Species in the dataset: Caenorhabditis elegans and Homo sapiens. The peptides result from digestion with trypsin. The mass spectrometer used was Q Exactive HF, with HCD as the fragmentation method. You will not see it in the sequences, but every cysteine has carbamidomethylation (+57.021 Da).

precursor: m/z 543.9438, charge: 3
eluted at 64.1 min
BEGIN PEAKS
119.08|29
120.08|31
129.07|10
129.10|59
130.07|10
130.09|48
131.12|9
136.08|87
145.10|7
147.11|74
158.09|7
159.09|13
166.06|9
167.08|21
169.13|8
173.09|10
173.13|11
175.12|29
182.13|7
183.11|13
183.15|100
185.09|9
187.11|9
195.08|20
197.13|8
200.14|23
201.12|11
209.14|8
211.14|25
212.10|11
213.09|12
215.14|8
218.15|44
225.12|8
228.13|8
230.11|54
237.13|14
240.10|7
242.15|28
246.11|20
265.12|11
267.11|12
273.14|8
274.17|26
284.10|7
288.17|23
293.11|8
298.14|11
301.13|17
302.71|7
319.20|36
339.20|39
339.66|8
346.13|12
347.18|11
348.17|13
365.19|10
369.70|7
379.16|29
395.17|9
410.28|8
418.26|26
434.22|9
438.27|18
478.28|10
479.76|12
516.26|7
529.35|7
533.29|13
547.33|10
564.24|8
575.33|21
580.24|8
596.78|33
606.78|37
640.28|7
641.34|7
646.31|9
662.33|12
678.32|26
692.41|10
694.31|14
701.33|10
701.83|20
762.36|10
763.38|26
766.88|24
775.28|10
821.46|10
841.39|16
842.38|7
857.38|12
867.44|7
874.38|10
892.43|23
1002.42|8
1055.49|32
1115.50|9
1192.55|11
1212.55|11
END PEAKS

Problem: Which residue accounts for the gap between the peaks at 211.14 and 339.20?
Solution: Gap 128.06: glutamine (Q), residue mass 128.06.

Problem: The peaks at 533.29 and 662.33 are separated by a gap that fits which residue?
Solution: Peak-to-peak difference 129.04; matches glutamate (E), residue mass 129.04.

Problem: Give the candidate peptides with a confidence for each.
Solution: PLQVHYETEDVTAK 0.99

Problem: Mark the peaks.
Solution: [(183.15, "a2"), (136.08, "imm(Y)"), (147.11, "y1"), (129.10, "y1-H2O"), (130.09, "y1-NH3"), (218.15, "y2"), (339.20, "b3"), (606.78, "b10^2+"), (319.20, "y3"), (596.78, "y10^2+"), (1055.49, "y9"), (242.15, "int. LQ"), (418.26, "y4"), (763.38, "y7"), (211.14, "b2"), (766.88, "y13^2+"), (288.17, "b5^2+"), (200.14, "y2-H2O"), (892.43, "y8"), (575.33, "b5"), (701.83, "y12-NH3^2+"), (438.27, "b4"), (301.13, "int. HY"), (237.13, "int. VH"), (533.29, "y5"), (346.13, "int. TED"), (662.33, "y6"), (201.12, "y2-NH3"), (1192.55, "y10"), (265.12, "int. YE-CO"), (1212.55, "b10"), (365.19, "int. QVH"), (173.09, "int. TA"), (701.33, "y12-H2O^2+"), (478.28, "int. LQVH"), (547.33, "a5"), (646.31, "y11^2+"), (434.22, "b7^2+"), (273.14, "int. HY-CO"), (293.11, "int. YE"), (209.14, "int. VH-CO"), (410.28, "a4"), (228.13, "int. QV"), (145.10, "int. TA-CO"), (516.26, "y5-NH3"), (867.44, "b7"), (369.70, "b6^2+")]

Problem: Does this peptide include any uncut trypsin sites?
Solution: No.

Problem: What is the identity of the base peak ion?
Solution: m/z: 183.15 | Ion: a2 | Description: the first 2 residues (PL), charge 1+, minus CO